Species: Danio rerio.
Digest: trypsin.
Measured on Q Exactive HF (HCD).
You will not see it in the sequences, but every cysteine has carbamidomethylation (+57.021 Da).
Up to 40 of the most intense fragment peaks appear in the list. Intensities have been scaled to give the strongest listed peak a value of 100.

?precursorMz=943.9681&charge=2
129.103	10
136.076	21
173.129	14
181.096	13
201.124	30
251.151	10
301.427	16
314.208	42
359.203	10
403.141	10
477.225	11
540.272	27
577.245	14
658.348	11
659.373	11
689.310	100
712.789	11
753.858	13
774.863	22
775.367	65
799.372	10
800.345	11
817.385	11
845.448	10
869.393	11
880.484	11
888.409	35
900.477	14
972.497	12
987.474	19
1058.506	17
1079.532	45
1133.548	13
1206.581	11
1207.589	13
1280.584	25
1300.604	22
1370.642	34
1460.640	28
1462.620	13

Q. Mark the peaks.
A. [(689.310, "y6+"), (314.208, "b3+"), (888.409, "y8+"), (201.124, "b2+"), (1460.640, "y14+"), (1300.604, "y13+"), (987.474, "y9+"), (1058.506, "y10+"), (900.477, "b9+"), (173.129, "a2+"), (800.345, "y7-NH3+"), (477.225, "y4+"), (817.385, "y7+"), (403.141, "internal CGGQ"), (129.103, "y1-H2O+"), (799.372, "y7-H2O+")]

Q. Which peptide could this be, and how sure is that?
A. SLLICGGQAVAQPDNTDK
Confidence in the match: 0.99

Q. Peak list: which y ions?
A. y4, y6, y7, y8, y9, y10, y13 and y14.